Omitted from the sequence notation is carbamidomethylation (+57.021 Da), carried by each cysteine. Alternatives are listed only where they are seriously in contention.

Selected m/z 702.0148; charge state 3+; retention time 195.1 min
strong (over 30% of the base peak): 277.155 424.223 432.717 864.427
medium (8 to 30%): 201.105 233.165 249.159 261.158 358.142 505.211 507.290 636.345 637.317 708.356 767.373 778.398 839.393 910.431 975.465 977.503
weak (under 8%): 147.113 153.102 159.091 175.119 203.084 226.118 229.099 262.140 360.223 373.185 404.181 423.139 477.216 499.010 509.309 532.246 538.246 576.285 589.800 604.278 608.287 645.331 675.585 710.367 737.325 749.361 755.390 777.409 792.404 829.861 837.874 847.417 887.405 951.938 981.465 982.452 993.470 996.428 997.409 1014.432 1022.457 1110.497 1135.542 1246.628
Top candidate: [Carbamyl]-MFSKAFDSGIIPMEFVNK, 99%
Modified residues: carbamylation on the N-terminus | Elemental formula: C96H146N22O27S2 | Error: +2.7 ppm | Matched intensity: 42% | Cleavages seen: 10 of 17 | Source protein: ATP-citrate synthase (ACLY, P53396) | Species: Homo sapiens
Assignments: 147.113 (y1+), 261.158 (y2+), 358.142 (internal PME), 360.223 (y3+), 432.717 (y7++), 505.211 (internal PMEF), 507.290 (y4+), 604.278 (internal PMEFV), 608.287 (b5+), 636.345 (y5+), 749.361 (y6-H2O+), 767.373 (y6+), 864.427 (y7+), 977.503 (y8+), 996.428 (b9-H2O+), 997.409 (b9-NH3+), 1014.432 (b9+), 1110.497 (b10-NH3+)

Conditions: Biological source: Homo sapiens. Conditions of this sample: strain: LoVo. Proteolysis was carried out with trypsin. Which fragmentation method? HCD.